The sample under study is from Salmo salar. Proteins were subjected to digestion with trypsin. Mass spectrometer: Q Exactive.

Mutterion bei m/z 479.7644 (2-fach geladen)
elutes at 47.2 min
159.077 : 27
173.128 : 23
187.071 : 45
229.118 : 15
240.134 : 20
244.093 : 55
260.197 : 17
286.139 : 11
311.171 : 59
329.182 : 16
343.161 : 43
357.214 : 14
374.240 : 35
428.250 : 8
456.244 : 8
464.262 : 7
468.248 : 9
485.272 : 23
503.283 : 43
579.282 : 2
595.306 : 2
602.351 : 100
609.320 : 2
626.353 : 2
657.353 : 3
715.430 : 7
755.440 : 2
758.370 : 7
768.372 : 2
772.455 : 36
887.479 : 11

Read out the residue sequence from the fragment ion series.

The precursor's neutral mass is 957.514 Da, given m/z 479.7644 and charge 2+.

y ions: C-terminus first, starting mass water plus a proton (19.018):
y2 260.197: +241.179 = a gap that may be K + L/I (this step gives no order)
y3 374.240: +114.043 = N
y4 503.283: +129.043 = E
y5 602.351: +99.068 = V
y6 715.430: +113.079 = L/I
y7 772.455: +57.025 = G
y8 887.479: +115.024 = D
Between the last y ion and the whole peptide (MH+): 71.04 = A

Take a proton (1.007) as the start and read the b series from the N-terminus:
b(n) 187.071: +186.064 = a gap that may be W, or A + D, or E + G (this step gives no order)
b(n) 244.093: +57.022 = G
b(n) 456.244: +212.151 = a gap that may be L/I + V (this step gives no order)

Combined: ADGLVEN(241.179 Da). These steps give only the mass of each gap. I and L are not distinguished.

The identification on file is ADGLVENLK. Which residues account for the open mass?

LK accounts for the 241.179 gap (calc. 241.179).
Whole peptide: calculated 957.513 Da, measured 957.514.

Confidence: near certain
Annotated peaks: 159.077 is a2 | 187.071 is b2 | 229.118 is int. VE | 244.093 is b3 | 260.197 is y2 | 286.139 is int. DGL | 343.161 is int. VEN | 357.214 is y3-NH3 | 374.240 is y3 | 428.250 is a5 | 456.244 is b5 | 485.272 is y4-H2O | 503.283 is y4 | 602.351 is y5 | 715.430 is y6 | 772.455 is y7 | 887.479 is y8